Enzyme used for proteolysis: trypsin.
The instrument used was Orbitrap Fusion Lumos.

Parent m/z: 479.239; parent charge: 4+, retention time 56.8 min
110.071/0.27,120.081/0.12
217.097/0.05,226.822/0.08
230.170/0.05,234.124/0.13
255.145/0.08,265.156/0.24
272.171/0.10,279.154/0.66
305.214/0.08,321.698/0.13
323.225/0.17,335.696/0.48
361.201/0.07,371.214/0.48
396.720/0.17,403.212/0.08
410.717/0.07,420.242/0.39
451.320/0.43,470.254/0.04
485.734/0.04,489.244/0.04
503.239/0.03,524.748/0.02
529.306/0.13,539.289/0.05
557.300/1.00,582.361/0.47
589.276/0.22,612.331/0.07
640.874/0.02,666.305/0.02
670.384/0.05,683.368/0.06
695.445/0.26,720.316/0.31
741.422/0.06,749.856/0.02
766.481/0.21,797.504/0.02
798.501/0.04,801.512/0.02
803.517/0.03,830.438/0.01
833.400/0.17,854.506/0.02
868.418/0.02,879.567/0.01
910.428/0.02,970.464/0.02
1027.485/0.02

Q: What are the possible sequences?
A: (+304.21)-NFASYGHLMGEMPR
How sure: 99%
Other candidates: n/a

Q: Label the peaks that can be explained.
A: 110.071 -> imm H; 120.081 -> imm F; 255.145 -> y2-NH3; 272.171 -> y2; 305.214 -> cleaved tag; 403.212 -> y3; 485.734 -> y8²⁺; 589.276 -> y5; 720.316 -> y6; 833.400 -> y7; 970.464 -> y8; 1027.485 -> y9
Likely also present: (+304.21)-DHLALMK(+304.21) [z=3] - 451.320 -> y1; 557.300 -> b2; 582.361 -> y2; 670.384 -> b3; 695.445 -> y3; 741.422 -> b4; 766.481 -> y4; 854.506 -> b5; 879.567 -> y5